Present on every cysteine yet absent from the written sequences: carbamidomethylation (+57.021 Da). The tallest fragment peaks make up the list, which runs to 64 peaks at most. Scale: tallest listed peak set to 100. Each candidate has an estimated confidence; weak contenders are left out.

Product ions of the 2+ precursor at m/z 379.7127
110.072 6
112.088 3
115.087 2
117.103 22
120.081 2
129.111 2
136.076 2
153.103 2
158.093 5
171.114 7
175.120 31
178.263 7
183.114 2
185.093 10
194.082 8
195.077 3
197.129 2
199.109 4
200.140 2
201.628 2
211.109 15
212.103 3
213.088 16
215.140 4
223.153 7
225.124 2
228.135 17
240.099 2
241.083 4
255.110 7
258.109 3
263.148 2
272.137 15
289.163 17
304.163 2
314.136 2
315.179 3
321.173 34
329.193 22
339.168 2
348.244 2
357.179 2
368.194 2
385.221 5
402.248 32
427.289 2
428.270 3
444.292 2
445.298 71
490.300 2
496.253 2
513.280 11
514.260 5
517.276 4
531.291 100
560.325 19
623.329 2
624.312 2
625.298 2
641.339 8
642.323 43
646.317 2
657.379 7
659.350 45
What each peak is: imm R-NH3 = 112.088, b2-H2O = 153.103, y1-NH3 = 158.093, b2 = 171.114, y1 = 175.120, a3 = 200.140, b3 = 228.135, b4-H2O = 339.168, b4 = 357.179, y3-NH3 = 385.221, y3 = 402.248, y4-H2O = 513.280, y4-NH3 = 514.260, y4 = 531.291
ID: IGGEQVR [low, 45%]; AGIDLNR [very low, 20%]; anything else [very low, 35%]
Measured neutral mass: 757.411 Da

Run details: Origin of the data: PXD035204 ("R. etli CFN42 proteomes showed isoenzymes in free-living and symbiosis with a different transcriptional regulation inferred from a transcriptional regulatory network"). Derived from Rhizobium etli CFN 42. Conditions of this sample: strain: CFN42; material: bacteroids from root nodules; setting: symbiosis with Phaseolus vulgaris; time: 18 days post-inoculation. Protease used: trypsin. Fragmentation was carried out by HCD, with LTQ as the instrument.